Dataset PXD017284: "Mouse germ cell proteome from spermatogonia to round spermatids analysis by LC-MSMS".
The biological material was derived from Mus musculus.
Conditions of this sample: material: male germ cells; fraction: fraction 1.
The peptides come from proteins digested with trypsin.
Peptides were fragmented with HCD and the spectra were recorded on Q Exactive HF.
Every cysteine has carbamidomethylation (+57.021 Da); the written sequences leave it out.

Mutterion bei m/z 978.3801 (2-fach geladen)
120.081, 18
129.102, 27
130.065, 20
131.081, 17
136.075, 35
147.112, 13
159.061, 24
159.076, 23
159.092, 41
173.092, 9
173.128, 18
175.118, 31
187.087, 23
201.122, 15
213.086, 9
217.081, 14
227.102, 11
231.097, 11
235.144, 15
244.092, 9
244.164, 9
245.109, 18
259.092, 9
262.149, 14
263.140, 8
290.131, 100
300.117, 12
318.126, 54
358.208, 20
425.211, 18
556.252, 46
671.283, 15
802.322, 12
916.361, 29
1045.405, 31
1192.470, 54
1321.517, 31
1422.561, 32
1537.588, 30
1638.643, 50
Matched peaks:
  175.118 y_1 +R
  262.149 y_2 +S
  425.211 y_3 +Y
  556.252 y_4 +M
  671.283 y_5 +D
  802.322 y_6 +M
  916.361 y_7 +N
  1045.405 y_8 +E
  1192.470 y_9 +F
  1321.517 y_10 +E
  1422.561 y_11 +T
  1537.588 y_12 +D
  1638.643 y_13 +T
  318.126 b_2 +MW
  300.117 b_2-H2O
  290.131 a_2
  213.086 TE-H2O internal
  217.081 TD internal
  231.097 TE internal
  244.092 EN internal
  120.081 imm(F)
  136.075 imm(Y)
  159.092 imm(W)
Ranking:
1. MWTDTEFENMDMYSR: confident
PTMs: none
Molecular formula: C83H118N20O29S3
Monoisotopic mass: 1954.7536 Da
Explained intensity: 71%
Bond coverage: 13 of 14
From protein: ATPase family, AAA domain containing 2B (Atad2b, E9Q166)
Position in protein: 218-232
Neutral mass: 1954.746 Da